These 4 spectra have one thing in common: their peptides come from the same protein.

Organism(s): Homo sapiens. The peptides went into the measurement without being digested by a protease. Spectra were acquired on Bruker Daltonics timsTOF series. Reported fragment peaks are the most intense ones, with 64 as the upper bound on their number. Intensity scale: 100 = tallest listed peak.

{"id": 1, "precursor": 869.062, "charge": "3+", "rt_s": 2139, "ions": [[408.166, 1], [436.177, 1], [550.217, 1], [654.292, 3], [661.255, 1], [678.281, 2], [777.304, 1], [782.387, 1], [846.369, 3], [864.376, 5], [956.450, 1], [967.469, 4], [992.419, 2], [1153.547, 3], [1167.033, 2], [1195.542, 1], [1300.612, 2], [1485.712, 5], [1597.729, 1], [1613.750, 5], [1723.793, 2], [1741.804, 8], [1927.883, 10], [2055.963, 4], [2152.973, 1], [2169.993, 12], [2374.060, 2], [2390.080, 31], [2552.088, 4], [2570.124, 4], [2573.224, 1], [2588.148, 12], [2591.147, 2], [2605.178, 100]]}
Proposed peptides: {"SQGYNQWQQGQFWGQKPWSQH": 0.99}
Fragment assignments: 2605.178 = parent, 2390.080 = y19, 2169.993 = y17, 1927.883 = y15, 1741.804 = y14, 864.376 = b7, 1485.712 = y12, 1613.750 = y13, 2055.963 = y16, 967.469 = y8, 654.292 = y5, 1153.547 = y9, 678.281 = b6, 1300.612 = y10, 1167.033 = y18^2, 1723.793 = y14-H2O, 992.419 = b8, 782.387 = y6, 661.255 = b6-NH3, 2152.973 = y17-NH3, 550.217 = b5, 436.177 = b4, 1195.542 = y19^2

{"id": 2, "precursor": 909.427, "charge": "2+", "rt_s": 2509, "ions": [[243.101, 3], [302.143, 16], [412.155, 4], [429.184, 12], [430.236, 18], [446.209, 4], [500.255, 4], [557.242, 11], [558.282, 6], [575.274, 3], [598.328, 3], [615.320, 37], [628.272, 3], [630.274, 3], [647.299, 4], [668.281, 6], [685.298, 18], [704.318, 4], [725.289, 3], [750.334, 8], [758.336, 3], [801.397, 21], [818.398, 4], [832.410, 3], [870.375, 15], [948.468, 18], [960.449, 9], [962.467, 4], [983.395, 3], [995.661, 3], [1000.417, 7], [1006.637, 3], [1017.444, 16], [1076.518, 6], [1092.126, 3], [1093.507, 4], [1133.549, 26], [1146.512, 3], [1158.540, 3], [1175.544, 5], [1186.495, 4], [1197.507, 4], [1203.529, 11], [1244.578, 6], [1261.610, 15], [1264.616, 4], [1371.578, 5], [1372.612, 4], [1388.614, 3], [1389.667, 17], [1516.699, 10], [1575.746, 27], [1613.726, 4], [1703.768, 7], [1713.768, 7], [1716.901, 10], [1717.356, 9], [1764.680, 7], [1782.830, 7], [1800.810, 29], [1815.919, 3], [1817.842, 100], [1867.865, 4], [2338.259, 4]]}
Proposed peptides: {"NQWQQGQFWGQKPW": 0.99}
Fragment assignments: 1817.842 = parent, 615.320 = y5, 1575.746 = y12, 1133.549 = y9, 801.397 = y6, 948.468 = y7, 430.236 = y3, 685.298 = b5, 1389.667 = y11, 302.143 = y2, 1017.444 = b8, 870.375 = b7, 1261.610 = y10, 429.184 = b3, 557.242 = b4, 1203.529 = b9, 1516.699 = b12, 750.334 = b12-NH3^2, 1000.417 = b8-NH3, 1703.768 = y13, 1076.518 = y8, 1244.578 = y10-NH3, 558.282 = y4, 668.281 = b5-NH3, 1371.578 = b11-NH3, 412.155 = b3-NH3, 1372.612 = y11-NH3, 500.255 = int WGQK, 1613.726 = b13, 1186.495 = b9-NH3, 725.289 = b6-NH3, 243.101 = b2, 1388.614 = b11

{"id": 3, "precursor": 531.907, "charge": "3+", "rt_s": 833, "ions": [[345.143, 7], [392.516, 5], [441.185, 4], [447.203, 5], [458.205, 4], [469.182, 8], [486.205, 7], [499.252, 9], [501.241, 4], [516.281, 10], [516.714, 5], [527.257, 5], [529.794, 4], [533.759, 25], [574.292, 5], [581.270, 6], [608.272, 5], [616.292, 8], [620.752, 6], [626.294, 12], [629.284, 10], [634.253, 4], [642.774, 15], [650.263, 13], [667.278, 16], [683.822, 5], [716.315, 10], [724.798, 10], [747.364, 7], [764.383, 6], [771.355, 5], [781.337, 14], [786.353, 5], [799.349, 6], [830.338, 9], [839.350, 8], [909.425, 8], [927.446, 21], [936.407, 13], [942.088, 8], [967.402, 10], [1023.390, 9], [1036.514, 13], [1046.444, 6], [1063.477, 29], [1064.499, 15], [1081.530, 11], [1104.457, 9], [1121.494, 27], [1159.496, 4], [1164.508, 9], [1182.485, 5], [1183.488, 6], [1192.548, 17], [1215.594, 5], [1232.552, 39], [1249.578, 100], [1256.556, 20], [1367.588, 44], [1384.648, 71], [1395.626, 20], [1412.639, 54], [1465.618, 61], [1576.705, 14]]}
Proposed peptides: {"KPWSQHYHQGYY": 0.99}
Fragment assignments: 1249.578 = b10, 1384.648 = a11, 1465.618 = y11, 1412.639 = b11, 1232.552 = b10-NH3, 927.446 = b7, 1395.626 = b11-NH3, 1192.548 = b9, 667.278 = y5, 1064.499 = b8, 1036.514 = a8, 650.263 = y5-NH3, 724.798 = y11-NH3^2, 967.402 = y7, 830.338 = y6, 909.425 = b7-H2O, 616.292 = b10-H2O^2, 345.143 = y2, 747.364 = b6-NH3, 486.205 = int YHQG, 1183.488 = y9 13C, 799.349 = int PWSQHY, 764.383 = b6, 1182.485 = y9

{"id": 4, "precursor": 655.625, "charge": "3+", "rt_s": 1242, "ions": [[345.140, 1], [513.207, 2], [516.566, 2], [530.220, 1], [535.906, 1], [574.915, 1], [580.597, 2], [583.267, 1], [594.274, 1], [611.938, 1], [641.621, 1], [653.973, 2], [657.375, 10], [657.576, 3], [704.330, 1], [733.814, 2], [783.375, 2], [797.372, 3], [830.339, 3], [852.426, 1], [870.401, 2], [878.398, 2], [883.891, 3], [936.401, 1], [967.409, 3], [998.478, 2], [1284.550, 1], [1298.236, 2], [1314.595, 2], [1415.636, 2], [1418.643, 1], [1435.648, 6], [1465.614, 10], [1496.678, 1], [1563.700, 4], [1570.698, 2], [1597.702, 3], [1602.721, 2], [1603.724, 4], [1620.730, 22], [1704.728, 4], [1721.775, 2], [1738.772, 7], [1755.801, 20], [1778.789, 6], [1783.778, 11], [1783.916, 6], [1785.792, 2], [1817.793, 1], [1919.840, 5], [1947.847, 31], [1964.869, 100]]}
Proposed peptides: {"WGQKPWSQHYHQGYY": 0.99}
Fragment assignments: 1964.869 = parent, 1620.730 = b13, 1755.801 = a14, 1783.778 = b14, 1465.614 = y11, 1778.789 = y14, 1435.648 = b11, 1704.728 = y13-NH3, 1603.724 = b13-NH3, 1563.700 = b12, 830.339 = y6, 967.409 = y7, 883.891 = b14-NH3^2, 797.372 = y12^2, 783.375 = b6, 1602.721 = b13-H2O, 998.478 = b8, 1721.775 = y13, 870.401 = b7, 530.220 = y4, 345.140 = y2, 852.426 = b7-H2O, 1418.643 = b11-NH3

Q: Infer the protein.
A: Heterogeneous nuclear ribonucleoprotein U (HNRNPU, Q00839).

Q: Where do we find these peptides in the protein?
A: SQGYNQWQQGQFWGQKPWSQH (799-819), NQWQQGQFWGQKPW (803-816), WGQKPWSQHYHQGYY (811-825), KPWSQHYHQGYY (814-825).

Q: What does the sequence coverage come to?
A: 27 of the 825 residues, or 3%.